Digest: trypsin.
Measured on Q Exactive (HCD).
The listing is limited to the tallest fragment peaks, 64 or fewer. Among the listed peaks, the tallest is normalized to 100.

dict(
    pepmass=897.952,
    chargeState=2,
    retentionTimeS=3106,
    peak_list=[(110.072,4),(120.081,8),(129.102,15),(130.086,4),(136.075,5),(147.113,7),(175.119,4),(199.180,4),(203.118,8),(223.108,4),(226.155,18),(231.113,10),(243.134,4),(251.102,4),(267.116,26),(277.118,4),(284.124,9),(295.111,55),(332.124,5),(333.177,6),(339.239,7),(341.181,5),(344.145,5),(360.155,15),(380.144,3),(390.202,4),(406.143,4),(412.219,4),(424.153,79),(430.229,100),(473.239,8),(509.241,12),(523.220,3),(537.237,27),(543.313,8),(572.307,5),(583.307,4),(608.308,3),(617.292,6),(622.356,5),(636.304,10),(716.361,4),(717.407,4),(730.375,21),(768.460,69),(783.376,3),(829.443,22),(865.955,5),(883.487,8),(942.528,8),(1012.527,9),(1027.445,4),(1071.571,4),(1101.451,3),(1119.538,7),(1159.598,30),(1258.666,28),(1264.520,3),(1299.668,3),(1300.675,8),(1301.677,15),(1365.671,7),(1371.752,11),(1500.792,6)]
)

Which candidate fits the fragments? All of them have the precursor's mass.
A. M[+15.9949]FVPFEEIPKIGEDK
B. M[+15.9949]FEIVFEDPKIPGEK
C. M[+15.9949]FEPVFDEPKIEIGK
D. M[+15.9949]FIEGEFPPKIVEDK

Answer: B
Count the b and y ions that match: 3 for A, 18 for B, 5 for C and 5 for D.

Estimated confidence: 99%
Peak labels: y1 at 147.11, y3 at 333.18, y4 at 430.23, y5 at 543.31, y7 at 768.46, y8 at 883.49, y9 at 1012.53, y10 at 1159.60, y11 at 1258.67, y12 at 1371.75, y13 at 1500.79, b2 at 295.11, b3 at 424.15, b4 at 537.24, b5 at 636.30, b6 at 783.38, b8 at 1027.45, b11 at 1365.67, y1-H2O at 129.10, y1-NH3 at 130.09, y4-H2O at 412.22, b2-CH4SO at 231.11, b3-CH4SO at 360.16, b3-H2O at 406.14, b4-CH4SO at 473.24, b5-CH4SO at 572.31, b11-CH4SO at 1301.68, a2 at 267.12, a4 at 509.24, a5 at 608.31, precursor-CH4SO^2+ at 865.96, internal PK at 226.16, internal EI at 243.13, internal FE at 277.12, internal PGE at 284.12, internal PKI at 339.24, internal DPK at 341.18, internal FEI at 390.20, internal PKIPGE at 622.36, immonium F at 120.08